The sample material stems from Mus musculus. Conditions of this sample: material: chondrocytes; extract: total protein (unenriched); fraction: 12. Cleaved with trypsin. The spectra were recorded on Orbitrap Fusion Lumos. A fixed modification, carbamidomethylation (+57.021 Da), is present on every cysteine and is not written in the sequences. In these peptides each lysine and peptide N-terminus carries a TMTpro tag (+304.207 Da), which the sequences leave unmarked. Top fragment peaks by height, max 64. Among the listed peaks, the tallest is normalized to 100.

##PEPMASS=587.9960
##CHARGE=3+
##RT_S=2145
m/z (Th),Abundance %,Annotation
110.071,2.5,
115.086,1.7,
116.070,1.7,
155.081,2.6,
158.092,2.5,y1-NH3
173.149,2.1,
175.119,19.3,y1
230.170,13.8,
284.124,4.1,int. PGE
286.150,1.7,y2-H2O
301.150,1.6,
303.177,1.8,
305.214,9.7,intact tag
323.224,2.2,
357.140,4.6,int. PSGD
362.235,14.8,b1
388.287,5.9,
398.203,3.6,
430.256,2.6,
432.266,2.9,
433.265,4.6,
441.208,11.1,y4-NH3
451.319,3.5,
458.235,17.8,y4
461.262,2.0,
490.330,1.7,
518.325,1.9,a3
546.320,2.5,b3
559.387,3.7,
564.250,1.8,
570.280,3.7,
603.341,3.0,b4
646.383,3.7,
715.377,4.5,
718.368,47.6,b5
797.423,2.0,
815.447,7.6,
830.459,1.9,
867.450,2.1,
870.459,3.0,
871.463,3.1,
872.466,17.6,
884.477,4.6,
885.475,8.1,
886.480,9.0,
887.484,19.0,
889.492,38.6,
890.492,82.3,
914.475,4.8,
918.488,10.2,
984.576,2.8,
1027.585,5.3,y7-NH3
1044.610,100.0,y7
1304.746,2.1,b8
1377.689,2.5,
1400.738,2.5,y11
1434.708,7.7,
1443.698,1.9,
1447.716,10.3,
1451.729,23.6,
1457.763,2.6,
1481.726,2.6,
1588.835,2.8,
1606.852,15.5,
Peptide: GPSGDPGKPGER
Assignment confidence: very strong, 99%
Other candidates: none
Modifications: only the fixed ones | Calculated monoisotopic mass: 1760.9666 Da | Mass error: -0.3 ppm | Matched intensity: 41% | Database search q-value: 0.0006 | Protein match: Collagen alpha-2(I) chain (Col1a2, Q01149) | Protein positions: 505-516 | Organism: Mus musculus | Stretches of unproven order: P2-S3, P6-K8, P9-E11